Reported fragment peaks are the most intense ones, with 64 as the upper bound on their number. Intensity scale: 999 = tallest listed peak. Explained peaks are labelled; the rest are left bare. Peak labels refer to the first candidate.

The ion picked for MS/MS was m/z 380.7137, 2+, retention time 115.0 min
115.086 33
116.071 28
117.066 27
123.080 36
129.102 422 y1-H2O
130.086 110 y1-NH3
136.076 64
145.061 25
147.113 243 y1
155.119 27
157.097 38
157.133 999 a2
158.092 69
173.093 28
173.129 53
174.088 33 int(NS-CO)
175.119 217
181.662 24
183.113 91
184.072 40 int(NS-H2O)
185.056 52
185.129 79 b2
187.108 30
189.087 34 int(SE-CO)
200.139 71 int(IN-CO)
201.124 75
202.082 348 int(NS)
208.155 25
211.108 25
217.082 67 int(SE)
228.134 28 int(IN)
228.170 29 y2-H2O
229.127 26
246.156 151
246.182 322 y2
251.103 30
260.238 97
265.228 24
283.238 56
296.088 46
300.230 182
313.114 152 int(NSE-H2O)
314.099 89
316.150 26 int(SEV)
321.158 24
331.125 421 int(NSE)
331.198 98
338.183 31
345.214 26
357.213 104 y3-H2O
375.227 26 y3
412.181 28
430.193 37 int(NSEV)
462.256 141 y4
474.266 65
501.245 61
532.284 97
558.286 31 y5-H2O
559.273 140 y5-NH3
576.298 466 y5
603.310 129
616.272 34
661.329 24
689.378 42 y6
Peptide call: AINSEVK
Conf.: 99%
Calculated monoisotopic mass: 759.4127 Da; Precursor mass error: +0.2 ppm; Precursor neutral mass: 759.413 Da; Order not shown by the fragments: none

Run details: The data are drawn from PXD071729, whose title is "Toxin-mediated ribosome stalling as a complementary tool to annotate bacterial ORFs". The biological material was derived from Mycobacterium tuberculosis H37Rv. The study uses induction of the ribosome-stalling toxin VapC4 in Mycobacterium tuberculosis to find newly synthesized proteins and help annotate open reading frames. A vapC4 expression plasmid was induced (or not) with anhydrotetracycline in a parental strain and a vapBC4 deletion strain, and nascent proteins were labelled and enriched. Enzyme: trypsin. Spectrometer: Orbitrap Eclipse.